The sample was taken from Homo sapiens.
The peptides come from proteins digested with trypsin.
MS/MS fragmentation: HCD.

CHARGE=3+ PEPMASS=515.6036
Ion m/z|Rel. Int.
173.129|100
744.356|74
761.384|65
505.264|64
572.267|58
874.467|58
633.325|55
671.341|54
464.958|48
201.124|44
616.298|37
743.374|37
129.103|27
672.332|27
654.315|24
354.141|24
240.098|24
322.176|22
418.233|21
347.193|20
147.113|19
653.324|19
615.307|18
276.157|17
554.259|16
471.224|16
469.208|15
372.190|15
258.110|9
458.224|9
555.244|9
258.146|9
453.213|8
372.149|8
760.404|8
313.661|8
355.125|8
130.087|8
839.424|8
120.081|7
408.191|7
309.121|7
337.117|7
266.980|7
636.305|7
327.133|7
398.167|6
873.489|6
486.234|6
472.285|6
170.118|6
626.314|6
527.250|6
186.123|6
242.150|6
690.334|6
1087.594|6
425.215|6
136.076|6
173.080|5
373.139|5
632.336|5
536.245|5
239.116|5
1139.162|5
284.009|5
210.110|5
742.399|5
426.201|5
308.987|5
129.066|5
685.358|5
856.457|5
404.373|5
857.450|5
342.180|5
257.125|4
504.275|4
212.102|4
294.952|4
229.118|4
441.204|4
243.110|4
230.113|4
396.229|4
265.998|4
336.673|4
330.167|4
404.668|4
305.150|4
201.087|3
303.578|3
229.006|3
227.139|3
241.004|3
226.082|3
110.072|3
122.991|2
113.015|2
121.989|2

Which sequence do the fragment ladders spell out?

Precursor: m/z 515.6036; charge: 3+; neutral mass: 1543.789 Da.

y series (read from the C-terminus; start 19.018, water plus a proton):
y1 147.113: +128.095 = K
y2 276.157: +129.044 = possibly E
y3 347.193: +71.036 = A
y4 418.233: +71.040 = A
y5 505.264: +87.031 = S
y6 633.325: +128.061 = Q
y7 761.384: +128.059 = Q
y8 874.467: +113.083 = L/I
y10 1087.594: +213.127 = a gap that may be G + R, or N + V (this step gives no order)
Subtracting the last y ion from MH+: 457.20 = a gap (residues unknown)

b ions read from the N-terminal end; the starting point is a proton (1.007):
b2 201.124: +200.117 = a gap that may be L/I + S, or T + V (this step gives no order)
b3 330.167: +129.043 = E
b4 458.224: +128.057 = Q
b5 572.267: +114.043 = N
b6 671.341: +99.074 = V

The steps fix {200.117}EQNVLQQSAA{129.044}K, where a mass stands for residues that they leave open. Any L could be I.

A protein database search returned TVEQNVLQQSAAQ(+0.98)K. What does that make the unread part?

The gap of 200.117 is TV, calculated 200.116.
The gap of 129.044 is Q(+0.98), calculated 129.043.
The whole peptide comes to 1543.784 Da, against 1543.789 measured.

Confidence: near certain, 99%
Annotated peaks: y1-H2O = 129.103, y1-NH3 = 130.087, y1 = 147.113, a2 = 173.129, int. AQ(+0.98) = 201.087, b2 = 201.124, int. SAA-H2O = 212.102, int. VE = 229.118, int. SAA = 230.113, int. EQ-H2O = 240.098, int. LQ = 242.150, int. QN = 243.110, int. QQ = 257.125, int. EQ = 258.110, y2-H2O = 258.146, y2 = 276.157, b3 = 330.167, int. QNV = 342.180, y3 = 347.193, y7-H2O++ = 372.190, y4 = 418.233, b4-NH3 = 441.204, b4 = 458.224, int. VEQN = 471.224, y5 = 505.264, b5-H2O = 554.259, b5-NH3 = 555.244, b5 = 572.267, y6-H2O = 615.307, y6-NH3 = 616.298, y6 = 633.325, b6-H2O = 653.324, b6-NH3 = 654.315, b6 = 671.341, y7-H2O = 743.374, y7-NH3 = 744.356, y7 = 761.384, y8-H2O = 856.457, y8-NH3 = 857.450, y8 = 874.467, y10 = 1087.594